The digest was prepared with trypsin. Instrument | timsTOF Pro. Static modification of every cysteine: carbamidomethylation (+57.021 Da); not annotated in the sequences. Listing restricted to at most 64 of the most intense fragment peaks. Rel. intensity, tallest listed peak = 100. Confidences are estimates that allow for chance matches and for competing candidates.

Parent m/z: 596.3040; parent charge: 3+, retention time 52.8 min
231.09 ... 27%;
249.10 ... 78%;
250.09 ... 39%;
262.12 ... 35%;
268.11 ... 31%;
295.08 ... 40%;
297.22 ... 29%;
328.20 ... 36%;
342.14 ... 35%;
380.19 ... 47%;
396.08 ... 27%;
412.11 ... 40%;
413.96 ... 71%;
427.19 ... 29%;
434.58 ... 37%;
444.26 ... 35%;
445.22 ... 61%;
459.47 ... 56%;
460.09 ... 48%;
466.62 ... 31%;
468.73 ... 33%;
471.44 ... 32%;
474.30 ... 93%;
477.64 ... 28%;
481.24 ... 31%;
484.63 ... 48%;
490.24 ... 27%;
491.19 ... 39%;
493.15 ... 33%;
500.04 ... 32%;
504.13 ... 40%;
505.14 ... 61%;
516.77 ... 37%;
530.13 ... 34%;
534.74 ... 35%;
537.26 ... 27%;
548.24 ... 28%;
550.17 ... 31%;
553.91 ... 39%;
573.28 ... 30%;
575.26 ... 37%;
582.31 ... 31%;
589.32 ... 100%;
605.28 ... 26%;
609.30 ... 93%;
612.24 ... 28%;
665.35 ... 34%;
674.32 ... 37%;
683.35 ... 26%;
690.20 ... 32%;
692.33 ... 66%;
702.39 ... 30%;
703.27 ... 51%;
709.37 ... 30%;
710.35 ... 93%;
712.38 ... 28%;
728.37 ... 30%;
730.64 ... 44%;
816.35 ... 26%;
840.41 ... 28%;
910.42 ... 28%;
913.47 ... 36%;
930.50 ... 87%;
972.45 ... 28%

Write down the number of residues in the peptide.
It has 15 residues.

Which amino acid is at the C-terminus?
Lysine, symbol K.

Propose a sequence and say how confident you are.
* EHITQTFDNINDLVK, probability 99%

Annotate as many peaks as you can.
b2-H2O 249.10, b3 380.19, y4 474.30, b4 481.24, b9-H2O++ 534.74, b5 609.30, b6-H2O 692.33, b6 710.35, y8-NH3 913.47, y8 930.50, b8 972.45

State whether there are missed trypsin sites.
None present.

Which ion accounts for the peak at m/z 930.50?
For m/z 930.50, the assignment is y8: the last 8 residues (DNINDLVK), charge 1+.